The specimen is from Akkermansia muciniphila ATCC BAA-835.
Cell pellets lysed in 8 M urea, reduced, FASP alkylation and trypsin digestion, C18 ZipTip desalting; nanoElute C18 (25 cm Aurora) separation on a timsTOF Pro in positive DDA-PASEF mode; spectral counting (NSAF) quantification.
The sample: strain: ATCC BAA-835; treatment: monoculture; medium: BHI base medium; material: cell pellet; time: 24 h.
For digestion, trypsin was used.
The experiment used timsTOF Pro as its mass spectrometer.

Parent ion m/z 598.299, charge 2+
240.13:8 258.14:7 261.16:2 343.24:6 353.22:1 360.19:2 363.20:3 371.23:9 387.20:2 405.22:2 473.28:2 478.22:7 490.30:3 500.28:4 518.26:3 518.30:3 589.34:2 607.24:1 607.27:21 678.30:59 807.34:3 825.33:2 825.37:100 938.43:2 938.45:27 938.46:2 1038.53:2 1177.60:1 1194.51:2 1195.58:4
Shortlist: {"ASVIFAEDTSR": "99%"}
Modified residues: none
Formula: C51H82N14O19
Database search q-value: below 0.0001
Source protein: Verru_Chthon cassette protein A (Amuc_0172, B2ULX2)
Protein's organism: Akkermansia muciniphila
Measured neutral mass: 1194.583 Da
Order not shown by the fragments: A1-V3, T9-R11
Ions assigned:
b3-H2O	240.13
b3	258.14
internal IF	261.16
b4-H2O	353.22
y3	363.20
b4	371.23
y4	478.22
a5	490.30
b5-H2O	500.28
b5	518.30
b6	589.34
y5	607.27
y6	678.30
y7	825.37
y8	938.46
prec	1195.58